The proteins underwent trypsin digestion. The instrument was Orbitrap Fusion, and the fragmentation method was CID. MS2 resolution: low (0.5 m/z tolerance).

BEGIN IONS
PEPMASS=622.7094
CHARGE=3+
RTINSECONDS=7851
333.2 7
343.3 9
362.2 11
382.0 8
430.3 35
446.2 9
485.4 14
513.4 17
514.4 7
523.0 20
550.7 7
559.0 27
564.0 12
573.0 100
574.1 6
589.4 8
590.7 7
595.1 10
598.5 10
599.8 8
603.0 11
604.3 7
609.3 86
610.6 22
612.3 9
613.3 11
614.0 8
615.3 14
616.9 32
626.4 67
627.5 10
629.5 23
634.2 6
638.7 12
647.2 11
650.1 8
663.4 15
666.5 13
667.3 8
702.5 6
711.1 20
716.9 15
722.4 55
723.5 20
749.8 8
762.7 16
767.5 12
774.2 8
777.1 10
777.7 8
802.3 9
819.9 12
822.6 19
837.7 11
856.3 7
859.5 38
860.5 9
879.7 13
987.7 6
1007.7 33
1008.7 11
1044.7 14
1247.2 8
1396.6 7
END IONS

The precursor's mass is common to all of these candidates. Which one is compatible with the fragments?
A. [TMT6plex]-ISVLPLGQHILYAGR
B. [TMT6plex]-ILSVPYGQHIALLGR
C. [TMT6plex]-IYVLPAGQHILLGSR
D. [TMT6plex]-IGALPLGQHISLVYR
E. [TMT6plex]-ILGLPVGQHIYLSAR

Chosen: E ([TMT6plex]-ILGLPVGQHIYLSAR).

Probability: 0.99
Peak annotations: y3 333.2, y4 446.2, y5 609.3, y6 722.4, y7 859.5, y7 2+ 430.3, y8 987.7, y9 1044.7, y9 2+ 523.0, y10 3+ 382.0, y14 2+ 762.7, b1 343.3, b3 513.4, b4 626.4, b6 822.6, b7 879.7, b8 1007.7, b9 2+ 573.0, b10 2+ 629.5, b11 2+ 711.1, b12 2+ 767.5, b14-H2O 2+ 837.7, a4 598.5, a3 or y8-H2O 2+ 485.4, prec-H2O 3+ 616.9, b3 13C 514.4, b4 13C 627.5, y7 13C 860.5, b8 13C 1008.7